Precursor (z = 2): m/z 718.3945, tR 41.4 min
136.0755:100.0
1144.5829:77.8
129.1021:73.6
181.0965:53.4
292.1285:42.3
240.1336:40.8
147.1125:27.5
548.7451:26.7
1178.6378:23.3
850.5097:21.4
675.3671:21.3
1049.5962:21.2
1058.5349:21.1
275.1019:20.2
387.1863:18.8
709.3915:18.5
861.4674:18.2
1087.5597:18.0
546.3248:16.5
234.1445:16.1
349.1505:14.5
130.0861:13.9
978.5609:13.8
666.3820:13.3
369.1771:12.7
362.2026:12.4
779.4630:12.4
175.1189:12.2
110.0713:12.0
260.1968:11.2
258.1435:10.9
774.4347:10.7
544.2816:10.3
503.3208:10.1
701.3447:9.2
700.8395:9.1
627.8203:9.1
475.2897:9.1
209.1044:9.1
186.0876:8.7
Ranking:
1. EKEAQALYTAALK (prob. 0.99)
Formula: C64H106N16O21; Calculated mass: 1434.7718 Da; Cleavages seen: 9 of 12
Peak labels:
136.0755:100.0 (imm. Y)
1144.5829:77.8 (?)
129.1021:73.6 (y1-H2O)
181.0965:53.4 (?)
292.1285:42.3 (?)
240.1336:40.8 (b2-H2O)
147.1125:27.5 (y1)
548.7451:26.7 (?)
1178.6378:23.3 (y11)
850.5097:21.4 (y8)
675.3671:21.3 (?)
1049.5962:21.2 (y10)
1058.5349:21.1 (?)
275.1019:20.2 (?)
387.1863:18.8 (b3)
709.3915:18.5 (p-H2O 2+)
861.4674:18.2 (?)
1087.5597:18.0 (?)
546.3248:16.5 (?)
234.1445:16.1 (?)
349.1505:14.5 (?)
130.0861:13.9 (y1-NH3)
978.5609:13.8 (y9)
666.3820:13.3 (y6)
369.1771:12.7 (b3-H2O)
362.2026:12.4 (?)
779.4630:12.4 (y7)
175.1189:12.2 (?)
110.0713:12.0 (?)
260.1968:11.2 (y2)
258.1435:10.9 (b2)
774.4347:10.7 (?)
544.2816:10.3 (?)
503.3208:10.1 (y5)
701.3447:9.2 (?)
700.8395:9.1 (?)
627.8203:9.1 (?)
475.2897:9.1 (?)
209.1044:9.1 (?)
186.0876:8.7 (?)
Probably mixed in: YQGPESVEALQSK (2+), giving 234.1445 is y2, 292.1285 is b2, 349.1505 is b3, 362.2026 is y3, 475.2897 is y4, 546.3248 is y5, 675.3671 is y6, 774.4347 is y7, 861.4674 is y8, 1087.5597 is y10, 1144.5829 is y11

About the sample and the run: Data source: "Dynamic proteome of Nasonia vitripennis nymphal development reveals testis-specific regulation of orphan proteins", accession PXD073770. The sample was taken from Nasonia vitripennis. Digestion: trypsin. The spectra were recorded on Q Exactive HF.